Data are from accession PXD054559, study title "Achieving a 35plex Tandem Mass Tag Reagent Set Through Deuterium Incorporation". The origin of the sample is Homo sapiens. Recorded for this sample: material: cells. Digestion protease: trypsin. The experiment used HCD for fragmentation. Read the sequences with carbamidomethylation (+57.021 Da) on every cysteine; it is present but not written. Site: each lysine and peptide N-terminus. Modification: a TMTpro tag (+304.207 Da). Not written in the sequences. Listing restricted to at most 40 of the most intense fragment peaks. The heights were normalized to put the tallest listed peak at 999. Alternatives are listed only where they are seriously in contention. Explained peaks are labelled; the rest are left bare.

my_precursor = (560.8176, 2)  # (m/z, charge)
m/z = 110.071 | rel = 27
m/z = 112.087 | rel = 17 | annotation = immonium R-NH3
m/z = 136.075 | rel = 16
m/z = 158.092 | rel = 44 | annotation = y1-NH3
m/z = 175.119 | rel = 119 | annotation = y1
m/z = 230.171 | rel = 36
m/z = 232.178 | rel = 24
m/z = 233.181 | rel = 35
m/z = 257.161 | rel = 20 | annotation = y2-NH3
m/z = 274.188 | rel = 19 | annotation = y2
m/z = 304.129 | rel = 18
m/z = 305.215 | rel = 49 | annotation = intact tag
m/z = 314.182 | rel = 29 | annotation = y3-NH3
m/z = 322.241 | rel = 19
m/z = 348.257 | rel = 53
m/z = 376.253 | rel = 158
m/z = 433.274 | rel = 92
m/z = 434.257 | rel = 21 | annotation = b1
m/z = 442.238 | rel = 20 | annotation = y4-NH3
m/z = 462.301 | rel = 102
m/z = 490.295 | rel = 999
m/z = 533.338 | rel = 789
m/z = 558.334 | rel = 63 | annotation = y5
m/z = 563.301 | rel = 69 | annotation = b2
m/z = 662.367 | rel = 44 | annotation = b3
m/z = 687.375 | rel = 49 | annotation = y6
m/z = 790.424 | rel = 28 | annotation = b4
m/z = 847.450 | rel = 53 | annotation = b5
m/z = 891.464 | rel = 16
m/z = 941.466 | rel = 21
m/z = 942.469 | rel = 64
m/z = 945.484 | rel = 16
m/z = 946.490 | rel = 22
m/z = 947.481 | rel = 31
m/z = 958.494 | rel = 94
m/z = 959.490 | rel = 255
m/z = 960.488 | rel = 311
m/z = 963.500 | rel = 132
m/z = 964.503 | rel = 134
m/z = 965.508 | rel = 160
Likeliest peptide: EEVQGVR
Confidence: 90%
Elemental formula: C41[13C]7H82N12[15N]2O16
Monoisotopic mass: 1119.6209 Da
Order not fixed by the main ion series: none